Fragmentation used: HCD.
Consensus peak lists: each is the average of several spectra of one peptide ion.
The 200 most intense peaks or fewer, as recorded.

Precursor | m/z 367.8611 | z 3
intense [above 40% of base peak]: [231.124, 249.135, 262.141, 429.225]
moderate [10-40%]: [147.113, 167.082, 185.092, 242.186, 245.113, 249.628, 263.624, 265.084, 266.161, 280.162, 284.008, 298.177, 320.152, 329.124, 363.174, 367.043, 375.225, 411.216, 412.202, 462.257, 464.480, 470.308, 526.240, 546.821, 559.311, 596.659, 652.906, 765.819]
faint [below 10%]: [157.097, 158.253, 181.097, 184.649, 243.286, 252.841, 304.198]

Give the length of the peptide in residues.
The peptide has 9 residues.

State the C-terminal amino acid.
Aspartate, i.e. D.

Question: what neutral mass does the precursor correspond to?
Neutral mass: 1100.561 Da; formula: (m/z − 1.00728) × 3.

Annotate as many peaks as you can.
262.141: y2 +KD
375.225: y3 +L
462.257: y4 +S
559.311: y5 +P
280.162: y5++
266.161: b2 +KH
429.225: b3 +Y
245.113: y2-NH3
249.135: b2-NH3
411.216: b3-H2O
412.202: b3-NH3
526.240: b4-NH3
263.624: b4-NH3++
157.097: int. PS-CO
167.082: int. PS-H2O
185.092: int. PS
242.186: int. LK
298.177: int. PSL

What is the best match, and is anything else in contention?
KHYNPSLKD
Assignment confidence: very high, 99%

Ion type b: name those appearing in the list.
b2 and b3.

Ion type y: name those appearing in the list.
y2, y3, y4 and y5.